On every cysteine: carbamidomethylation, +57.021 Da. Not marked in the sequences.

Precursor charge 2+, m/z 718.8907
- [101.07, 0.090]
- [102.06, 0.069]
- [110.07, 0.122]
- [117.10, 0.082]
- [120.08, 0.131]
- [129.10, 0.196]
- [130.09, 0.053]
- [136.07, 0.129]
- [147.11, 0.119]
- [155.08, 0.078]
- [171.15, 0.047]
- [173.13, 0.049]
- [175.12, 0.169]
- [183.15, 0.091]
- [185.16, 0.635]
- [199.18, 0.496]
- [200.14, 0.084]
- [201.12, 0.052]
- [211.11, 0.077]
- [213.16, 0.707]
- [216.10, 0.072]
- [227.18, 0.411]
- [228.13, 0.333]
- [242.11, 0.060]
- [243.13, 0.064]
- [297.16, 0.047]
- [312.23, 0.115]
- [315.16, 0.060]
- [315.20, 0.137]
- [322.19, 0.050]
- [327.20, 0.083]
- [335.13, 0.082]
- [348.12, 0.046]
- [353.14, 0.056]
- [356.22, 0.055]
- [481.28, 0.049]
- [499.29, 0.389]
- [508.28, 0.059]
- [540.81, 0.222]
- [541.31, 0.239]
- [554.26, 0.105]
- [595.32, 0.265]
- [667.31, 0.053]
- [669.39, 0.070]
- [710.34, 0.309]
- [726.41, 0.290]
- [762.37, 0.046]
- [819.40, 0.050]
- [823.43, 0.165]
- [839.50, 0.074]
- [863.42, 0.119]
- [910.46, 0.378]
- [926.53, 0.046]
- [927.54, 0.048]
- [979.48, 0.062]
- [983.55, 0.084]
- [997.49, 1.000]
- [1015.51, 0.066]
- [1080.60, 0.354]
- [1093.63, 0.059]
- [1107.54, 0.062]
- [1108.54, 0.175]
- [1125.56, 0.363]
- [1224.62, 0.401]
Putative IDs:
1. LVVQSSIDSSVFR, 99%
Modifications: none
Precursor mass error: -0.2 ppm
Bond coverage: 9 of 12
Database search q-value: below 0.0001
Species: Mus musculus
Precursor neutral mass: 1435.767 Da
Interpreted peaks: 997.49 = y9 | 213.16 = b2 | 185.16 = a2 | 1224.62 = y11 | 910.46 = y8 | 1125.56 = y10 | 228.13 = internal-VQ | 710.34 = y6 | 595.32 = y5 | 1108.54 = y10-NH3 | 175.12 = y1 | 823.43 = y7 | 120.08 = immonium F | 312.23 = b3 | 101.07 = immonium Q | 200.14 = internal-VQ-CO | 327.20 = internal-VVQ | 216.10 = internal-QS | 1107.54 = y10-H2O | 979.48 = y9-H2O | 315.16 = internal-VQS | 201.12 = internal-SI | 322.19 = y2 | 173.13 = internal-SI-CO | 297.16 = internal-VQS-H2O
Probably co-isolated: LLEPGSLGGIPSPAK (2+, m/z 718.41): 147.11 = y1 | 227.18 = b2 | 315.20 = y3 | 356.22 = b3 | 499.29 = y5 | 669.39 = y7 | 726.41 = y8 | 839.50 = y9 | 926.53 = y10 | 983.55 = y11 | 1080.60 = y12

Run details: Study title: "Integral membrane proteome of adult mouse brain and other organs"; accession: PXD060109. Sample from Mus musculus. Sample details: genotype: wild type; material: lung; extract: integral membrane fraction (carbonate-extracted); time: adult. Proteins were proteolysed with trypsin.